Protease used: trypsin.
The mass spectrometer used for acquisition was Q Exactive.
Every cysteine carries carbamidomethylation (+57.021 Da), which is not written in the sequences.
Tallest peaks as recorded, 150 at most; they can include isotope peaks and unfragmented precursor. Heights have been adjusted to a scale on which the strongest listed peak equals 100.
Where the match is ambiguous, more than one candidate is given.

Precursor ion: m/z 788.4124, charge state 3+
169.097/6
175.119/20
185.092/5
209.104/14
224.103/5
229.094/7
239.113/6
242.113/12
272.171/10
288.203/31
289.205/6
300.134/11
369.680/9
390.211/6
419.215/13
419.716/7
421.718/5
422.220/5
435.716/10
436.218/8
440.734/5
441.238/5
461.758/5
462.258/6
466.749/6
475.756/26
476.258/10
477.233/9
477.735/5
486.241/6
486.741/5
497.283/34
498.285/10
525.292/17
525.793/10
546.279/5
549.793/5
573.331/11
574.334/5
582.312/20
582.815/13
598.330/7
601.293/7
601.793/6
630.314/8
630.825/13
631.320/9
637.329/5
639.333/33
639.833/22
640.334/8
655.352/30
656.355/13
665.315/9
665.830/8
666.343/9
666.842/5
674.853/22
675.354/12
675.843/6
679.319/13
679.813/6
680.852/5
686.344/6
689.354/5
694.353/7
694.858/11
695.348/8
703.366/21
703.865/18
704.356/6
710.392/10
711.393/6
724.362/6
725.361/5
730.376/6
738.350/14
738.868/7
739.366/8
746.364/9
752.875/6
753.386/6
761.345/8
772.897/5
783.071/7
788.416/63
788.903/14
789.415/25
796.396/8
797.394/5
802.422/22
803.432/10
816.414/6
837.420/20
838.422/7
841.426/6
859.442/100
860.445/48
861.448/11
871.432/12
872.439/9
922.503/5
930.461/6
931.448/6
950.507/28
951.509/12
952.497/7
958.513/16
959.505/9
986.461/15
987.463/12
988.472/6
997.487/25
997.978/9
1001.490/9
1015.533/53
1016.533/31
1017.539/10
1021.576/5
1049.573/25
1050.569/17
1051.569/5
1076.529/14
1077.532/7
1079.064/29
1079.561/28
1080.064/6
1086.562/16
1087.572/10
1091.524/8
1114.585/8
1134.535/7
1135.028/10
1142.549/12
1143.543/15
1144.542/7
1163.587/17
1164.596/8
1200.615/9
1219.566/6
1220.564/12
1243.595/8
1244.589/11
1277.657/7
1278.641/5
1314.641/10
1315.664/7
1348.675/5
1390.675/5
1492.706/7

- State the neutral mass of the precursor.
  The value is 2362.215 Da, the product of (m/z − 1.00728) and 3.

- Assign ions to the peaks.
  175.119 [y1 +R]; 272.171 [y2 +P]; 497.283 [y5 +PGA]; 598.330 [y6 +T]; 655.352 [y7 +G]; 802.422 [y8 +F]; 859.442 [y9 +G]; 958.513 [y10 +V]; 1015.533 [y11 +G]; 1086.562 [y12 +A]; 1200.615 [y13 +N]; 239.113 [b2 +HT]; 738.350 [b6]; 369.680 [b6++]; 837.420 [b7 +V]; 419.215 [b7++]; 950.507 [b8 +L]; 475.756 [b8++]; 1049.573 [b9 +V]; 525.292 [b9++]; 582.312 [b10++ +N]; 1277.657 [b11 +N]; 639.333 [b11++]; 674.853 [b12++ +A]; 703.366 [b13++ +G]; 841.426 [y9-H2O]; 466.749 [b8-H2O++]; 630.825 [b11-NH3++]; 666.343 [b12-NH3++]; 694.353 [b13-H2O++]; 772.897 [b15-NH3++]; 1021.576 [a9]; 788.416 [precursor+++]; 169.097 [internal-AP]; 229.094 [internal-NN]; 419.716 [b7++ isotope]; 476.258 [b8++ isotope]; 498.285 [y5 isotope]; 525.793 [b9++ isotope]; 582.815 [b10++ isotope]; 639.833 [b11++ isotope]; 640.334 [b11++ 2nd isotope]; 656.355 [y7 isotope]; 666.842 [b12-NH3++ isotope]; 675.354 [b12++ isotope]; 694.858 [b13-H2O++ isotope]; 703.865 [b13++ isotope]; 803.432 [y8 isotope]; 838.422 [b7 isotope]; 860.445 [y9 isotope]; 861.448 [y9 2nd isotope]; 951.509 [b8 isotope]; 1016.533 [y11 isotope]; 1017.539 [y11 2nd isotope]; 1050.569 [b9 isotope]; 1051.569 [b9 2nd isotope]; 1087.572 [y12 isotope]

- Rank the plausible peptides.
  HTDRLDVLVNNAGVGFGTPGAPR
Match probability: 0.99
Lower-ranked matches: none found

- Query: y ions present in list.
  y1, y2, y5, y6, y7, y8, y9, y10, y11, y12 and y13.

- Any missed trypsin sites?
  1 missed: after R4.

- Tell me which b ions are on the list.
  b2, b6, b7, b8, b9, b10, b11, b12 and b13.

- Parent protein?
  Uncharacterized protein (FRAAL2890, Q0RLS0), residues 78 to 100.